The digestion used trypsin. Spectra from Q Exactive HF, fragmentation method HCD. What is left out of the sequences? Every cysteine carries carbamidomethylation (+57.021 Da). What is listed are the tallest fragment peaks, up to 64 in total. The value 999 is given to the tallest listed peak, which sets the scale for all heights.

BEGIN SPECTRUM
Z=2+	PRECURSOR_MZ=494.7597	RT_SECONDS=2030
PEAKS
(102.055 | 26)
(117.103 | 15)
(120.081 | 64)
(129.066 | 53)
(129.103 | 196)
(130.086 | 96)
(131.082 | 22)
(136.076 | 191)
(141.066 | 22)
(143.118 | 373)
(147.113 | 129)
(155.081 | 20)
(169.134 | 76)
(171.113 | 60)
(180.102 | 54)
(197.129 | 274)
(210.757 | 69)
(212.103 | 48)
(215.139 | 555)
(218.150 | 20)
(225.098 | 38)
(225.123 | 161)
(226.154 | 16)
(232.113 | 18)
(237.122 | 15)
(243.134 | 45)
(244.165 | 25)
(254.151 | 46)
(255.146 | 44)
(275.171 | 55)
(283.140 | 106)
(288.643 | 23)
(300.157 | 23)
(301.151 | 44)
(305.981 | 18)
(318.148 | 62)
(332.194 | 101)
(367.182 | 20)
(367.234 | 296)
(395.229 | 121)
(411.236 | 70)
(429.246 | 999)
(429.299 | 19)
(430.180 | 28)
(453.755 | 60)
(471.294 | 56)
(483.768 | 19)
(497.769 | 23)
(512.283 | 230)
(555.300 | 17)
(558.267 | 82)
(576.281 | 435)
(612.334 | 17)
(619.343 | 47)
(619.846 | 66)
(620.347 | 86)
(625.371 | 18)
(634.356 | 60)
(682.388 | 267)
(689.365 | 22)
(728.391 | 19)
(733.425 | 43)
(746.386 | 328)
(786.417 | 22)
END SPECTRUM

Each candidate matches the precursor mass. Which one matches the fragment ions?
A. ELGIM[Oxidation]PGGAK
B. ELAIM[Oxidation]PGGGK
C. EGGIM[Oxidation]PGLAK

Choose A, ELGIM[Oxidation]PGGAK.

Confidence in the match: 99%
Marked peaks: y1 +K = 147.113, y2 +A = 218.150, y3 +G = 275.171, y4 +G = 332.194, y5 +P = 429.246, y6 +M[Oxidation] = 576.281, y6++ = 288.643, y7 +I = 689.365, y8 +G = 746.386, b2 +EL = 243.134, b3 +G = 300.157, y1-H2O = 129.103, y1-NH3 = 130.086, y6-CH4SO = 512.283, y7-CH4SO = 625.371, y8-CH4SO = 682.388, b2-H2O = 225.123, b4-H2O = 395.229, a1 = 102.055, a2 = 215.139, GA internal = 129.066, LG-CO internal = 143.118, PG internal = 155.081, LG internal = 171.113, PGG internal = 212.103, PGGA internal = 283.140, GIM[Oxidation] internal = 318.148